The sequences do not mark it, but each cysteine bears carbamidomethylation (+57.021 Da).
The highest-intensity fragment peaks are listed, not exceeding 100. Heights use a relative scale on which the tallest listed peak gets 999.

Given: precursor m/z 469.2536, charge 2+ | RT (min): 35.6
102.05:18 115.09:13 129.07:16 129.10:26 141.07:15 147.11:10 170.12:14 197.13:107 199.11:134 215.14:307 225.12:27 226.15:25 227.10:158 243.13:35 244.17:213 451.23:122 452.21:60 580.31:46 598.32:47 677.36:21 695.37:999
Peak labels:
147.11  y1
244.17  y2
598.32  y5
695.37  y6
243.13  b2
129.10  y1-H2O
226.15  y2-H2O
580.31  y5-H2O
677.36  y6-H2O
225.12  b2-H2O
215.14  a2
199.11  internal PE-CO
227.10  internal PE
452.21  internal PEPQ
Assignment: ELPEPQPK (confidence 99%)
Precursor error: +1.1 ppm
Bond coverage: 4 of 7
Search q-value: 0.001
Measured neutral mass: 936.493 Da
Residues the ladder does not order: E1-L2, E4-Q6

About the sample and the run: Biological source: Drosophila melanogaster. Conditions of this sample: strain: w1118; material: sperm from seminal vesicles; time: 7 days old; medium: cornmeal medium. Digestion: trypsin. Note that the instrument was Q Exactive.